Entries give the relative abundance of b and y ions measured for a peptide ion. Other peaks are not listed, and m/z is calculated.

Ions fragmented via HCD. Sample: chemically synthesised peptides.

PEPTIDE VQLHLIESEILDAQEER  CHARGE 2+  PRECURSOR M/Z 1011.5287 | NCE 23
175.119|8 = y1
228.134|23 = b2
304.162|8 = y2
341.218|5 = b3
433.204|9 = y3
478.277|57 = b4
561.263|8 = y4
591.361|100 = b5
632.300|58 = y5
704.445|68 = b6
747.327|57 = y6
833.488|36 = b7
841.423|73 = y14^2+
860.411|40 = y7
897.965|56 = y15^2+
920.520|8 = b8
973.495|35 = y8
1049.563|10 = b9
1102.537|10 = y9
1162.647|22 = b10
1189.570|47 = y10
1275.731|25 = b11
1318.612|74 = y11
1390.758|22 = b12
1431.696|51 = y12
1544.780|21 = y13

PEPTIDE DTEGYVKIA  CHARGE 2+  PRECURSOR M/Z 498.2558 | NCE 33
203.139|44 = y2
215.655|1 = y4^2+
217.082|87 = b2
297.186|4 = y5^2+
325.697|1 = y6^2+
331.234|100 = y3
346.124|5 = b3
390.219|1 = y7^2+
397.190|1 = b7^2+
403.146|14 = b4
430.302|24 = y4
440.742|1 = y8^2+
453.732|1 = b8^2+
566.209|15 = b5
593.366|7 = y5
650.387|27 = y6
665.278|9 = b6
779.430|17 = y7
793.373|1 = b7
906.457|4 = b8

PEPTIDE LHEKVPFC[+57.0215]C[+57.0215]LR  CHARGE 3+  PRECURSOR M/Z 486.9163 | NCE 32
175.119|44 = y1
251.150|58 = b2
288.203|10 = y2
352.708|9 = b6^2+
380.193|18 = b3
426.696|72 = y6^2+
448.234|29 = y3
508.288|13 = b4
540.278|9 = y8^2+
604.799|16 = y9^2+
607.356|15 = b5
608.264|81 = y4
673.329|28 = y10^2+
755.333|36 = y5
852.385|100 = y6
951.454|12 = y7

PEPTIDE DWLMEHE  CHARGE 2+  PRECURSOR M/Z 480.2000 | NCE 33
148.060|31 = y1
285.119|100 = y2
302.114|63 = b2
414.162|35 = y3
545.202|48 = y4
658.286|76 = y5

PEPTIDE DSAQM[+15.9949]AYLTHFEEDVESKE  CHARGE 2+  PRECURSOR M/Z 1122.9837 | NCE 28
148.060|1 = y1
203.066|11 = b2
274.103|14 = b3
276.155|59 = y2
363.187|100 = y3
402.162|33 = b4
492.230|39 = y4
549.197|24 = b5
556.243|16 = y9^2+
591.298|40 = y5
620.234|32 = b6
706.325|19 = y6
731.838|2 = y12^2+
783.298|20 = b7
827.838|7 = b14^2+
835.368|16 = y7
848.889|2 = y14^2+
877.372|3 = b15^2+
896.382|9 = b8
922.406|6 = y15^2+
964.411|19 = y8
986.436|4 = y16^2+
997.430|6 = b9
1021.954|7 = y17^2+
1049.457|3 = b18^2+
1065.470|9 = y18^2+
1111.479|29 = y9
1134.488|10 = b10
1248.538|34 = y10
1281.557|10 = b11
1349.586|39 = y11
1410.599|8 = b12
1462.670|30 = y12
1539.642|5 = b13
1625.733|18 = y13
1654.669|13 = b14
1696.770|14 = y14
1753.737|8 = b15
1843.805|3 = y15
1882.780|8 = b16
1969.812|3 = b17

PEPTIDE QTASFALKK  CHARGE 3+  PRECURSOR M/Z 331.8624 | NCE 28
147.113|27 = y1
194.650|4 = y3^2+
230.114|3 = b2
230.168|12 = y4^2+
275.208|54 = y2
301.151|2 = b3
303.702|24 = y5^2+
347.218|40 = y6^2+
382.737|28 = y7^2+
388.183|3 = b4
388.292|51 = y3
424.237|6 = b8^2+
433.261|4 = y8^2+
459.329|100 = y4
535.251|1 = b5
606.397|41 = y5
693.429|40 = y6
764.466|5 = y7

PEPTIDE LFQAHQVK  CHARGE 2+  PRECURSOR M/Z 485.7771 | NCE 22
147.113|21 = y1
246.181|7 = y2
261.160|44 = b2
355.701|39 = y6^2+
363.190|1 = b6^2+
374.240|10 = y3
389.218|20 = b3
429.235|63 = y7^2+
460.255|8 = b4
511.299|23 = y4
582.336|52 = y5
597.314|8 = b5
710.394|100 = y6
725.373|9 = b6
824.441|20 = b7
857.463|12 = y7

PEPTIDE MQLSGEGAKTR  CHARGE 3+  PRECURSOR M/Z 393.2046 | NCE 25
175.119|2 = y1
202.634|1 = y3^2+
238.153|1 = y4^2+
260.106|24 = b2
266.664|8 = y5^2+
276.167|4 = y2
331.185|3 = y6^2+
359.696|18 = y7^2+
373.190|2 = b3
403.212|58 = y8^2+
404.262|4 = y3
459.754|100 = y9^2+
475.299|2 = y4
523.783|21 = y10^2+
532.320|17 = y5
661.363|3 = y6
718.384|15 = y7
805.416|19 = y8
918.500|1 = y9

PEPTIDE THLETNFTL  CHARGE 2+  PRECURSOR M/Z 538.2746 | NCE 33
132.102|42 = y1
233.150|60 = y2
239.114|55 = b2
348.669|3 = b6^2+
352.198|39 = b3
422.203|8 = b7^2+
472.727|6 = b8^2+
481.241|36 = b4
582.288|20 = b5
696.331|100 = b6
843.400|55 = b7
944.447|6 = b8